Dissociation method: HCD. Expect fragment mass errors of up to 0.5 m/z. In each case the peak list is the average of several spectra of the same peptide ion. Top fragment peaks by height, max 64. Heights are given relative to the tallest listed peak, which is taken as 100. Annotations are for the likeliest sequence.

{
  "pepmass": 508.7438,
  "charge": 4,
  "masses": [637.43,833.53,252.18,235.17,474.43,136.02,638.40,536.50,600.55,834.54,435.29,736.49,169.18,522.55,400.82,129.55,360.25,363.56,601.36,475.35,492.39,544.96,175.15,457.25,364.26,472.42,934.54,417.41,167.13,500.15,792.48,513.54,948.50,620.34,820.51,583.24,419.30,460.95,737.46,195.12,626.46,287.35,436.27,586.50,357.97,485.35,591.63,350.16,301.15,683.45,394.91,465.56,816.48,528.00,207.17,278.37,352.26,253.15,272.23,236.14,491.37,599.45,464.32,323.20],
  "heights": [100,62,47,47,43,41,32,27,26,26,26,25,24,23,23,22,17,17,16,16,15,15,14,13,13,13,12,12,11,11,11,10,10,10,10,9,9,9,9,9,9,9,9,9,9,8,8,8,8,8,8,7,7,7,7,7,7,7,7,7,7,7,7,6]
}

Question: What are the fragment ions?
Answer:
immonium Y: 136.02
y1 or b3^2: 175.15
b2-17: 235.17
b2: 252.18
y2-17: 272.23
b5^2: 301.15
y3: 360.25
y7^2: 417.41
b4: 464.32
y4: 474.43
y4 M+1: 475.35
b9^2: 536.50
b10^2: 600.55
y5-17 or b16^3: 620.34
y5: 637.43
y5 M+1: 638.40
y6: 736.49
y6 M+1: 737.46
y7-17: 816.48
y7: 833.53
y7 M+1: 834.54
b8: 934.54

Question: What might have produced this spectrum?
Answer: NHPDHYLGHQPVYNANR
Est. probability: 0.99

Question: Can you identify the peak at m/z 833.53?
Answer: The ion y7 gives the peak at m/z 833.53; it corresponds to the last 7 residues (PVYNANR), charge 1+.